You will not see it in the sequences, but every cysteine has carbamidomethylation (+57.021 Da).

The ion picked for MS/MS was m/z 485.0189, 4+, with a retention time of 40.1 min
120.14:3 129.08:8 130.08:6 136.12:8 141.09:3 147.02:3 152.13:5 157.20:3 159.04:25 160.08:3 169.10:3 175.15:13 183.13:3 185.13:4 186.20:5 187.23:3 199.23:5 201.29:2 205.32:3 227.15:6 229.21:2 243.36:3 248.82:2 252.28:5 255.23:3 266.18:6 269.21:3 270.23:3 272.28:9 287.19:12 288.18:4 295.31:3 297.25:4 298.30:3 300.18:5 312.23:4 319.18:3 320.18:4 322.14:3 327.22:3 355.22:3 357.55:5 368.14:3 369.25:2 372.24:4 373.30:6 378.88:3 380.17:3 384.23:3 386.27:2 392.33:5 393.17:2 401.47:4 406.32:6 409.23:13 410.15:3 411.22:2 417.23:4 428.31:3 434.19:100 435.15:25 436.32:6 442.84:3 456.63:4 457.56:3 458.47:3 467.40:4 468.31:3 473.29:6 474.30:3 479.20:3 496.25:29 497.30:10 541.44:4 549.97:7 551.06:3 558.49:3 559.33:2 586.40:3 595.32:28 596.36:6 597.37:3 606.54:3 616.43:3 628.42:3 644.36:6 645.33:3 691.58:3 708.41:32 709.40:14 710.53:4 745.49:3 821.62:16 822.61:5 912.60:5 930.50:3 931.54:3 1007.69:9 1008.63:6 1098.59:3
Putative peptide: RYNPLTGQWILVSPHR
Estimated confidence: 0.99
Mods: none; Theoretical neutral mass: 1936.0431 Da; Error: +1.7 ppm; Explained intensity: 57%; Protein: Galactose-1-phosphate uridylyltransferase (galT, P09148); Protein positions: 13-28; Protein's organism: Escherichia coli; Precursor neutral mass: 1936.046 Da; Order taken from the database: R1-Y2, P4-L5, G7-Q8
Fragment annotation:
y1	175.15
y2	312.23
y3	409.23
y4	496.25
y5	595.32
y6	708.41
y7	821.62
y8	1007.69
b2	320.18
b3	434.19
b5	644.36
b6	745.49
b8	930.50
b3-NH3	417.23
a1	129.08
Y immonium	136.12
W immonium	159.04
y3 13C	410.15
b3 13C	435.15
y4 13C	497.30
y5 13C	596.36
b5 13C	645.33
y6 13C	709.40
y7 13C	822.61
y8 13C	1008.63

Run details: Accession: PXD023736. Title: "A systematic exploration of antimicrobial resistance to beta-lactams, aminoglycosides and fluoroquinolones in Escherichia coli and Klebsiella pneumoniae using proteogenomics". The sample under study is from Escherichia coli. Sample details: material: cell pellet; medium: Mueller-Hinton II broth; time: overnight culture. Digested with trypsin. Spectra were acquired by HCD fragmentation; the instrument was Orbitrap Fusion Lumos. The fragment scans are low resolution (about ±0.5 m/z).